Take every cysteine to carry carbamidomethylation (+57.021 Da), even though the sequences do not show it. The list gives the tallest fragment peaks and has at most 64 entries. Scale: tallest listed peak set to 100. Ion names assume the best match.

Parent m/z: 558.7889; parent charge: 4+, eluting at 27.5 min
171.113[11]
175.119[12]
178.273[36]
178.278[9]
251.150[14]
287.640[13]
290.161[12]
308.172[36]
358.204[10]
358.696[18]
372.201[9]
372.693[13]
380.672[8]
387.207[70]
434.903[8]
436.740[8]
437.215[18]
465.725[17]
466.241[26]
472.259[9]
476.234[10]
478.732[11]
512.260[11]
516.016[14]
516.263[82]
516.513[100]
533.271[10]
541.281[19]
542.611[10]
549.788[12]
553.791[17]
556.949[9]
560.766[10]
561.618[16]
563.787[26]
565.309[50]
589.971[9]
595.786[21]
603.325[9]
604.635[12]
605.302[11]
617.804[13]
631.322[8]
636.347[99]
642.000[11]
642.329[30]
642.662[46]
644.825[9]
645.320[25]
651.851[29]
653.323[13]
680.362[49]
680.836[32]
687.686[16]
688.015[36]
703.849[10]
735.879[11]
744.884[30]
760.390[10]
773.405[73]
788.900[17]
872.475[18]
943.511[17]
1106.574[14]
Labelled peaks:
516.513 y18⁴⁺ 13C
636.347 y5
516.263 y18⁴⁺
773.405 y6
387.207 y6²⁺
565.309 y4
680.362 y12²⁺
642.662 y17³⁺ 13C
308.172 b3
688.015 y18³⁺
680.836 b13²⁺
744.884 y13²⁺
642.329 y17³⁺
651.851 y11²⁺
466.241 y3
563.787 b11²⁺
645.320 b12²⁺
437.215 b8²⁺
872.475 y7
943.511 y8
465.725 b9²⁺
553.791 y9²⁺
561.618 y15³⁺
251.150 int. HL
1106.574 y9
372.693 b7²⁺
290.161 b3-H2O
175.119 y1
604.635 y16³⁺
171.113 b2
735.879 y13-H2O²⁺
542.611 y14³⁺
533.271 b5-NH3
603.325 y10²⁺
472.259 y8²⁺
434.903 y11³⁺
436.740 y7²⁺
Ranking:
- AVHLQ[Deamidated]GHEGPVYAVHAVYQR: probable
Modifications: deamidation on Q5
Calculated mass: 2231.1236 Da
Error: +1.3 ppm
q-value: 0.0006
Neutral mass: 2231.126 Da

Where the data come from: Proteolysis was carried out with trypsin. The instrument was Orbitrap Fusion Lumos.